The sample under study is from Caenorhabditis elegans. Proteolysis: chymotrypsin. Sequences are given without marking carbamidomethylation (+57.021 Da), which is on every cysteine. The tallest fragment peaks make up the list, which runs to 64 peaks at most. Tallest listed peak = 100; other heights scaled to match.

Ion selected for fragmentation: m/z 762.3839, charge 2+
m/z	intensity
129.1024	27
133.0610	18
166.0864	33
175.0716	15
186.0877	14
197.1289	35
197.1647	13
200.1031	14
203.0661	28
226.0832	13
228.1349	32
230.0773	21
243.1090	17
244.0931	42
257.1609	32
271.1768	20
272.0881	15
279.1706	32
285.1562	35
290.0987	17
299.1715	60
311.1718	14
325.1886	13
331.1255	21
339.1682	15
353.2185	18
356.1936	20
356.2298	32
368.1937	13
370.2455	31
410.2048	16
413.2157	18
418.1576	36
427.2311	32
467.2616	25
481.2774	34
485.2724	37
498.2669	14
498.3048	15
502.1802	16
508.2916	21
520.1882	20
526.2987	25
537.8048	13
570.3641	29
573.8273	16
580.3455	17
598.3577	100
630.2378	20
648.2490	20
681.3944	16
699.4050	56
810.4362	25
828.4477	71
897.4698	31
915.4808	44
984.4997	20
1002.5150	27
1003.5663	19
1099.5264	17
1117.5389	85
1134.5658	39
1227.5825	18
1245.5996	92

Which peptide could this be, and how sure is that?
KQVEITESSDQIF [secure, 99%]

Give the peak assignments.
y1+ at 166.0864 | int(SS) at 175.0716 | int(SD) at 203.0661 | int(QV) at 228.1349 | int(DQ) at 244.0931 | b2+ at 257.1609 | int(SSD-H2O) at 272.0881 | y2+ at 279.1706 | int(SSD) at 290.0987 | int(SDQ) at 331.1255 | b3+ at 356.2298 | int(SSDQ) at 418.1576 | b4-H2O+ at 467.2616 | b4+ at 485.2724 | a5+ at 570.3641 | b5-H2O+ at 580.3455 | b5+ at 598.3577 | b6-H2O+ at 681.3944 | b6+ at 699.4050 | b7-H2O+ at 810.4362 | b7+ at 828.4477 | b8-H2O+ at 897.4698 | b8+ at 915.4808 | b9-H2O+ at 984.4997 | b9+ at 1002.5150 | b10-H2O+ at 1099.5264 | b10+ at 1117.5389 | b11-H2O+ at 1227.5825 | b11+ at 1245.5996

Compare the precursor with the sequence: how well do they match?
Computed m/z 762.3830, giving +1.1 ppm error.

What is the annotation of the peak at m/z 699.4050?
The identity of the m/z 699.4050 peak is b6+: the first 6 residues (KQVEIT), charge 1+.